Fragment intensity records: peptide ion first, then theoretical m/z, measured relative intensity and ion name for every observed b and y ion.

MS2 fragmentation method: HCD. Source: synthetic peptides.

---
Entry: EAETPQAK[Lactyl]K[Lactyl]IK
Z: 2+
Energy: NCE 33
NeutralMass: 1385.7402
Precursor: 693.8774
mzs: [147.113, 201.087, 260.197, 330.130, 431.177, 460.313, 478.792, 529.316, 660.429, 731.466, 859.525, 956.578, 1057.625, 1186.668]
intensities: [123, 161, 47, 113, 23, 109, 555, 63, 112, 218, 94, 999, 159, 62]
ann: ["y1", "b2", "y2", "b3", "b4", "y3", "y7 2+", "y8 2+", "y4", "y5", "y6", "y7", "y8", "y9"]

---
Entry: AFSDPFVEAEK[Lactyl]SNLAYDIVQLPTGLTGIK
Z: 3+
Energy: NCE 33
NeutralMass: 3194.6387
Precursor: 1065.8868
mzs: [147.113, 219.113, 260.197, 306.145, 317.218, 393.740, 418.266, 421.172, 518.225, 531.350, 588.372, 665.293, 689.419, 764.361, 786.472, 804.383, 893.404, 899.556, 964.441, 1027.615, 1093.484, 1126.683, 1216.650, 1239.767, 1293.600, 1354.794, 1380.632, 1494.675, 1517.857, 1588.895, 1607.759]
intensities: [156, 119, 36, 32, 64, 15, 170, 86, 19, 44, 112, 76, 42, 217, 999, 36, 101, 270, 84, 244, 55, 254, 226, 40, 51, 77, 20, 19, 54, 27, 23]
ann: ["y1", "b2", "y2", "b3", "y3", "y8 2+", "y4", "b4", "b5", "y5", "y6", "b6", "y7", "b7", "y8", "b14 2+", "b8", "y9", "b9", "y10", "b10", "y11", "y22 2+", "y12", "b11", "y13", "b12", "b13", "y14", "y15", "b14"]

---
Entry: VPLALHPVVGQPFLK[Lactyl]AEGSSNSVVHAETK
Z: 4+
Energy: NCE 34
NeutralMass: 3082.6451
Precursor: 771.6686
mzs: [147.113, 197.128, 248.160, 310.213, 364.726, 377.203, 381.250, 414.261, 448.240, 492.305, 556.335, 585.299, 608.302, 631.393, 658.337, 672.823, 684.367, 708.342, 728.445, 783.436, 808.400, 827.514, 864.942, 870.468, 926.582, 983.604, 984.511, 987.002, 1071.543, 1111.662, 1215.596, 1344.639, 1355.783, 1415.676, 1468.867, 1615.792]
intensities: [742, 484, 309, 426, 321, 110, 147, 309, 372, 90, 347, 677, 204, 542, 93, 141, 570, 369, 145, 151, 313, 206, 150, 240, 117, 216, 286, 297, 348, 999, 642, 525, 105, 586, 128, 128]
ann: ["y1", "b2", "y2", "b3", "b7 2+", "y3", "b4", "b8 2+", "y4", "b10 2+", "b11 2+", "y5", "y12 2+", "b6", "y18 3+", "y13 2+", "y6", "y14 2+", "b7", "y7", "y15 2+", "b8", "y16 2+", "y8", "b9", "b10", "y9", "y18 2+", "y10", "b11", "y12", "y13", "b13", "y14", "b14", "y15"]

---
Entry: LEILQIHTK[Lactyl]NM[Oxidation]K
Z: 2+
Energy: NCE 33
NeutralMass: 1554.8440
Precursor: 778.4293
mzs: [147.113, 243.134, 294.148, 356.218, 408.191, 423.711, 469.302, 480.253, 597.361, 600.824, 608.307, 657.366, 709.355, 710.445, 721.887, 846.414, 847.504, 948.551, 959.498, 1087.556, 1148.667, 1200.641, 1262.710, 1313.725, 1409.746]
intensities: [51, 999, 57, 464, 83, 25, 104, 26, 100, 77, 77, 74, 156, 41, 24, 334, 29, 22, 177, 121, 24, 108, 24, 37, 11]
ann: ["y1", "b2", "y2", "b3", "y3", "y6 2+", "b4", "y7 2+", "b5", "y9 2+", "y4", "y10 2+", "y5", "b6", "y11 2+", "y6", "b7", "b8", "y7", "y8", "b9", "y9", "b10", "y10", "b11"]

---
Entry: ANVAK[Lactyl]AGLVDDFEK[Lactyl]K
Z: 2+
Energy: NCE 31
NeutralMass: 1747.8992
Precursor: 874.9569
mzs: [147.113, 186.087, 285.156, 347.229, 356.193, 399.229, 476.271, 506.277, 533.277, 556.309, 597.306, 623.340, 627.346, 684.367, 738.367, 797.452, 839.438, 853.394, 896.520, 952.462, 1011.547, 1065.546, 1122.568, 1193.605, 1273.642, 1393.721, 1464.758, 1563.826]
intensities: [248, 999, 776, 332, 310, 60, 133, 10, 41, 232, 23, 206, 97, 24, 129, 33, 23, 297, 9, 160, 6, 73, 397, 364, 3, 58, 39, 13]
ann: ["y1", "b2", "b3", "y2", "b4", "b8 2+", "y3", "b10 2+", "y8 2+", "b5", "y10 2+", "y4", "b6", "b7", "y5", "b8", "y14 2+", "y6", "b9", "y7", "b10", "y8", "y9", "y10", "b12", "y11", "y12", "y13"]

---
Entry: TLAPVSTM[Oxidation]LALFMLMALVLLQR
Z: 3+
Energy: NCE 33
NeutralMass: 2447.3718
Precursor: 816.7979
mzs: [175.119, 215.139, 286.176, 383.229, 482.297, 930.496, 1001.534, 1114.618]
intensities: [118, 999, 337, 37, 17, 270, 86, 124]
ann: ["y1", "b2", "b3", "b4", "b5", "b9", "b10", "b11"]

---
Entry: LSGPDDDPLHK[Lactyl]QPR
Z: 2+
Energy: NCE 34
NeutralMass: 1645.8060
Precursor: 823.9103
mzs: [175.119, 201.123, 258.145, 272.172, 400.230, 470.225, 474.275, 531.788, 585.251, 589.302, 600.346, 695.341, 700.278, 723.852, 737.405, 767.368, 797.331, 850.489, 910.415, 947.542, 1047.474, 1062.569, 1177.596, 1247.590, 1292.623, 1375.649, 1389.676, 1446.697, 1533.729]
intensities: [168, 36, 26, 280, 210, 17, 274, 45, 28, 111, 355, 235, 63, 408, 389, 260, 26, 60, 22, 999, 102, 197, 81, 56, 72, 61, 42, 48, 26]
ann: ["y1", "b2", "b3", "y2", "y3", "b5", "y7 2+", "y8 2+", "b6", "y9 2+", "y4", "y11 2+", "b7", "y12 2+", "y5", "y13 2+", "b8", "y6", "b9", "y7", "b10", "y8", "y9", "b11", "y10", "b12", "y11", "y12", "y13"]

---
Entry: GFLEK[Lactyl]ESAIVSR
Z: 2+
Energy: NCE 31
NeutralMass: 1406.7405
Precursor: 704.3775
mzs: [175.119, 205.097, 262.151, 316.690, 318.181, 361.219, 447.224, 474.303, 481.269, 545.341, 545.791, 602.333, 632.373, 647.340, 761.415, 776.383, 863.415, 934.452, 961.531, 1047.536, 1090.574, 1146.604, 1203.658]
intensities: [327, 584, 375, 1, 349, 362, 100, 252, 82, 210, 51, 72, 628, 75, 999, 25, 12, 22, 772, 5, 610, 5, 151]
ann: ["y1", "b2", "y2", "y6 2+", "b3", "y3", "b4", "y4", "y8 2+", "y5", "y9 2+", "y10 2+", "y6", "b5", "y7", "b6", "b7", "b8", "y8", "b9", "y9", "b10", "y10"]

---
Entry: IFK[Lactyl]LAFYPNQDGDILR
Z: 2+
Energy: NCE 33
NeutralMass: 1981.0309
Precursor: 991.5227
mzs: [175.119, 261.160, 288.203, 401.287, 461.276, 514.262, 573.336, 595.794, 645.397, 688.362, 792.465, 816.421, 930.464, 1027.517, 1190.580, 1294.683, 1337.648, 1408.686, 1409.710, 1521.770, 1721.886]
intensities: [96, 75, 32, 180, 623, 18, 322, 8, 45, 34, 24, 23, 46, 999, 548, 19, 504, 525, 293, 263, 29]
ann: ["y1", "b2", "y2", "y3", "b3", "y9 2+", "y5", "y10 2+", "b5", "y6", "b6", "y7", "y8", "y9", "y10", "b10", "y11", "y12", "b11", "y13", "y14"]